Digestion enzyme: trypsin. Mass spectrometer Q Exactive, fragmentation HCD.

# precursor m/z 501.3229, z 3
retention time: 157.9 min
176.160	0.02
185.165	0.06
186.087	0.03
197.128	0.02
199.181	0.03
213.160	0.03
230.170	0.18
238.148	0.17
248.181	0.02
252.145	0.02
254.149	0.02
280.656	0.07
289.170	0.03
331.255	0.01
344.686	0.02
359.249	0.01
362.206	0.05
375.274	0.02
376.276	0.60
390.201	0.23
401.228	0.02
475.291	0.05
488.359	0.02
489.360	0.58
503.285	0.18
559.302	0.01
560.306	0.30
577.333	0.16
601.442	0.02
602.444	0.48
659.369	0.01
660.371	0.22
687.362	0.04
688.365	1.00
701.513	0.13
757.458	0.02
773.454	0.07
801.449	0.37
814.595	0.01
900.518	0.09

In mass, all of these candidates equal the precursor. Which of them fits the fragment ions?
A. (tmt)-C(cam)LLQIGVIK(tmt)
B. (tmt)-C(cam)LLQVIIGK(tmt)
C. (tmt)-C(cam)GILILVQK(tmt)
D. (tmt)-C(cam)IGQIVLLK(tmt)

It is D, (tmt)-C(cam)IGQIVLLK(tmt). Matches (b and y ions) = 4 for A, 3 for B, 3 for C and 11 for D.

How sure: 0.99
Marked peaks: 185.165 int. IV-CO | 186.087 int. GQ | 213.160 int. IV | 230.170 tag ion | 359.249 y1-NH3 | 362.206 a1 | 376.276 y1 | 390.201 b1 | 475.291 a2 | 489.360 y2 | 503.285 b2 | 560.306 b3 | 602.444 y3 | 660.371 a4 | 688.365 b4 | 701.513 y4 | 773.454 a5 | 801.449 b5 | 814.595 y5 | 900.518 b6